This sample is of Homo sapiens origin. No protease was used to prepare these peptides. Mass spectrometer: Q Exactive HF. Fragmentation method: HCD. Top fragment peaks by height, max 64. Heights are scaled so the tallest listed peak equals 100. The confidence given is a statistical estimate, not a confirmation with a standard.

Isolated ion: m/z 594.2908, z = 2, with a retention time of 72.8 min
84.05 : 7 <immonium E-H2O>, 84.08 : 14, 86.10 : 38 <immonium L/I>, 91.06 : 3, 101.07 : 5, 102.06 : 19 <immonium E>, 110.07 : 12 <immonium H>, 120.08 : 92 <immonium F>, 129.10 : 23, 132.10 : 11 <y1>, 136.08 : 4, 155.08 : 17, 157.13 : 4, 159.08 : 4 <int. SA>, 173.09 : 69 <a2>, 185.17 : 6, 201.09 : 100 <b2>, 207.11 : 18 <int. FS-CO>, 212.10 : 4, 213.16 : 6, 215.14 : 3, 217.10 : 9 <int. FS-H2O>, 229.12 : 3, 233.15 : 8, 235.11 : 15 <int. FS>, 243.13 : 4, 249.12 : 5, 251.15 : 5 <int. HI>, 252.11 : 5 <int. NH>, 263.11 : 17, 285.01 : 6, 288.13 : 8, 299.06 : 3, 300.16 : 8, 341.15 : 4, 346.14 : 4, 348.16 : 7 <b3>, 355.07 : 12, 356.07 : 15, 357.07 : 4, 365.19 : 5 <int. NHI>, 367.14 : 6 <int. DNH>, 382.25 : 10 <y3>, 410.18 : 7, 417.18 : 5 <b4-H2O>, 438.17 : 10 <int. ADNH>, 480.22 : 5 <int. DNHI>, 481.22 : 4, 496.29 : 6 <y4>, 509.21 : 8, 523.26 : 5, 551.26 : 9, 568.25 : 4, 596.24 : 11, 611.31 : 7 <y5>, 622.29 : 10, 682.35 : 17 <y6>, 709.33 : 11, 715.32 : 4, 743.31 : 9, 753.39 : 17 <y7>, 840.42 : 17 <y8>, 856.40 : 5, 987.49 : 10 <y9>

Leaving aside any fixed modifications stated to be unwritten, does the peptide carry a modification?
Negative.

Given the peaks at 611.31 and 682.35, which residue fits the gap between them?
The step is 71.04; alanine (A) has residue mass 71.04 and matches it.

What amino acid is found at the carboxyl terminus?
L/I, that is, leucine or isoleucine.

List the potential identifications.
AEFSAADNHIL
Estimated confidence: very strong

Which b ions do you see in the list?
b2 and b3.

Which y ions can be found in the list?
y1, y3, y4, y5, y6, y7, y8 and y9.

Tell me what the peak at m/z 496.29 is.
The m/z 496.29 peak is y4, meaning the last 4 residues (NHIL), charge 1+.